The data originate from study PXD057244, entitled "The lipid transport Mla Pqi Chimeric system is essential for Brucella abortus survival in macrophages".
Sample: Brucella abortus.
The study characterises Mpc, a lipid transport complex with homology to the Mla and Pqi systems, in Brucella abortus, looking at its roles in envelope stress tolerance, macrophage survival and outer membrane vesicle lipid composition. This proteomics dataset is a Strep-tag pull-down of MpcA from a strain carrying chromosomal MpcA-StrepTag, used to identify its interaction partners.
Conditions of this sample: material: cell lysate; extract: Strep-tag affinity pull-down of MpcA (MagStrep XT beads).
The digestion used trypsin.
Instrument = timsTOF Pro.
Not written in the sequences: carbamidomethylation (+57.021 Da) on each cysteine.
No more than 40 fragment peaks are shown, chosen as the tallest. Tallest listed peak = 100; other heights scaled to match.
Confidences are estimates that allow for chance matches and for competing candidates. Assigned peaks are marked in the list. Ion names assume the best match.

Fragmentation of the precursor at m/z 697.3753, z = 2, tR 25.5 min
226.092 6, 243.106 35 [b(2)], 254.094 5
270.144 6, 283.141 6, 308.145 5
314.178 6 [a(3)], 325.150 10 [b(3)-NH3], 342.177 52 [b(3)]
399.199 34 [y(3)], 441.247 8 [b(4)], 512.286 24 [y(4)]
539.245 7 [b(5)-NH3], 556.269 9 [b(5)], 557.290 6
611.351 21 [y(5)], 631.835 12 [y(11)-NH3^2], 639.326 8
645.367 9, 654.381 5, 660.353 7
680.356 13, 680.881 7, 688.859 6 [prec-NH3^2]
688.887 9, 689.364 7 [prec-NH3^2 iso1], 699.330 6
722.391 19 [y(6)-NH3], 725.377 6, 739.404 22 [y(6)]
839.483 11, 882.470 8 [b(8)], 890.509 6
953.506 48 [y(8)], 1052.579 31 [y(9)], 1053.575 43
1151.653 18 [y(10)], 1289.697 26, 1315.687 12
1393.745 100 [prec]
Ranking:
- NQVVDVQVLHDK (prob. 0.99)
Mods: none; Elemental formula: C60H100N18O20; Calculated monoisotopic mass: 1392.7361 Da; Mass error: -0.1 ppm; Matched intensity: 70%; Cleavages seen: 8 of 11; Source protein: Hypothetical sulfate ABC transporter, sulfate-binding protein (BruAb1_1330, Q57CH1); Residues the ladder does not order: N1-Q2, H10-K12